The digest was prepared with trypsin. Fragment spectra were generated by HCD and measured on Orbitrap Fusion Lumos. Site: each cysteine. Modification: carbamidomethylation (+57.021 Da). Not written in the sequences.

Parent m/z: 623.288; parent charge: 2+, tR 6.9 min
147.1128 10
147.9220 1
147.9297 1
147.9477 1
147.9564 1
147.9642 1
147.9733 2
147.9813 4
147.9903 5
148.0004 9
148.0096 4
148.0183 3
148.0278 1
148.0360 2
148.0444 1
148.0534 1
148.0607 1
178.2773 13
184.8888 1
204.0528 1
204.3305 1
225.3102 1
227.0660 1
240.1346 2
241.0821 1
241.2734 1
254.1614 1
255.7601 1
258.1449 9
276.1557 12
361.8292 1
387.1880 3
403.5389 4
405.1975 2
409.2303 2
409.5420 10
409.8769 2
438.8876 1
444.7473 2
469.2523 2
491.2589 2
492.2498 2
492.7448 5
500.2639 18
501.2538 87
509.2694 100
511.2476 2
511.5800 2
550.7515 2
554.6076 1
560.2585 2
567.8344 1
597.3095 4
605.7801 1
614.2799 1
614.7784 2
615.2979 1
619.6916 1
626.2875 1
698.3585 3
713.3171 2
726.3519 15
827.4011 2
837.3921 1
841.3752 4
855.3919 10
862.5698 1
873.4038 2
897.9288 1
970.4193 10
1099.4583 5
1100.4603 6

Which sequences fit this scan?
#1 (+42.01)-SDPRQSQEEK | 98%

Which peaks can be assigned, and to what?
y1 = 147.11; y2 = 276.16; y3 = 405.20; y8^2 = 501.25; b5 = 626.29; b6 = 713.32; b7 = 841.38; b8 = 970.42; b9 = 1099.46; y2-H2O = 258.14; y3-H2O = 387.19; y8-H2O^2 = 492.25; y8-NH3^2 = 492.74; b2-H2O = 227.07; precursor-H2O^2 = 614.28; precursor-NH3^2 = 614.78; internal-PRQS = 469.25; internal-PRQSQ = 597.31; internal-PRQSQE = 726.35; b9 M+1 = 1100.46

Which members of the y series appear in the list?
y1, y2, y3 and y8.

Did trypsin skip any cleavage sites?
Number missed: 1, directly after R4.

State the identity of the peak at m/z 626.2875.
You are looking at b5 at m/z 626.2875, which corresponds to the first 5 residues (SDPRQ), charge 1+.